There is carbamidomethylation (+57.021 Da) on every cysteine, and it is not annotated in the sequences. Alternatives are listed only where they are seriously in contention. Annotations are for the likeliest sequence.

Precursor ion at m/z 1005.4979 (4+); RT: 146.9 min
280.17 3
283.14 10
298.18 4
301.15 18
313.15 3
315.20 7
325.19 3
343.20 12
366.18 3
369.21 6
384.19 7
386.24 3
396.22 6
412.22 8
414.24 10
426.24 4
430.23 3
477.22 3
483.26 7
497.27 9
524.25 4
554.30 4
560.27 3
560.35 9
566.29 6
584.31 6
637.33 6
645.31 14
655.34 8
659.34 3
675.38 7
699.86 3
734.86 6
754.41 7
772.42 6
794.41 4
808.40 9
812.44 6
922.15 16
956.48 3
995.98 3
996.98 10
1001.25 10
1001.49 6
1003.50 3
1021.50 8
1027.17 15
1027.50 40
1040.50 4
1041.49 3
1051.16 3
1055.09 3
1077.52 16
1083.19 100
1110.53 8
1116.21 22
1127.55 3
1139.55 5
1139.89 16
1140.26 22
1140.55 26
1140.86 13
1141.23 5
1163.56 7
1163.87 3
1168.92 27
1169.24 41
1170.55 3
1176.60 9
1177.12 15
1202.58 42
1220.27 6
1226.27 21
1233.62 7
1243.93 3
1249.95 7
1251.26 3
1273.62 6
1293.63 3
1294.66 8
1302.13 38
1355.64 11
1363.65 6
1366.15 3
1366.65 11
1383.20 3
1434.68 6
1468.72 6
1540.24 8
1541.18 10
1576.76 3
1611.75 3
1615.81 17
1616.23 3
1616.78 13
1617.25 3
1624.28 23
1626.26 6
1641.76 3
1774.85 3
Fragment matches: 283.14 int APN, 301.15 int SAAA, 315.20 a4, 325.19 b4-H2O, 343.20 b4, 386.24 a5, 396.22 b5-H2O, 414.24 b5, 477.22 int PNHQ, 497.27 b6-H2O, 560.35 y5, 584.31 b7-H2O, 645.31 int PAPNHQ, 655.34 b8-H2O, 675.38 y6, 699.86 b15-H2O++, 734.86 y12++, 754.41 b9-H2O, 772.42 b9, 794.41 y7-H2O, 808.40 y13++, 812.44 y7, 1001.25 prec-NH3++++, 1027.17 y25+++, 1027.50 y25+++ isotope, 1083.19 y27+++, 1110.53 y9-NH3, 1116.21 y28+++, 1127.55 y9, 1139.55 y18++, 1139.89 y29+++, 1168.92 y30+++, 1202.58 b23++, 1226.27 y32+++, 1249.95 y33+++, 1273.62 y34+++, 1293.63 y21-NH3++, 1302.13 y21++, 1355.64 y11, 1366.15 y22++, 1434.68 y23++, 1468.72 y12, 1540.24 y25++, 1615.81 y13, 1624.28 y27++
Candidate peptides: {"LSAAATSAVPAPNHQPEVFCNQIFINNEWHDAVSRK": 0.99}
Molecular formula: C177H268N52O54S
Intensity explained: 61%
Bonds covered: 20 of 35
Protein: Aldehyde dehydrogenase, mitochondrial (Aldh2, P47738)
Position in protein: 19-54
Species: Mus musculus
Observed mass: 4017.962 Da
Order taken from the database: L1-S2, P10-A11, P12-N13, P16-V18, F19-I23, E28-W29, A32-K36

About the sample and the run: Sample source (organism): Mus musculus. The study asks how the mRNA-binding protein CLUH organises mitochondrial metabolism in liver cells in response to nutrients. Label-free proteomics compared primary hepatocytes from liver-specific Cluh knockout mice and wild-type littermates, under basal glucose-rich medium and after 2 h of HBSS starvation. The sample: material: primary hepatocytes; genotype: liver-specific Cluh knockout. enzyme=trypsin. Run on Q Exactive, fragmented with HCD.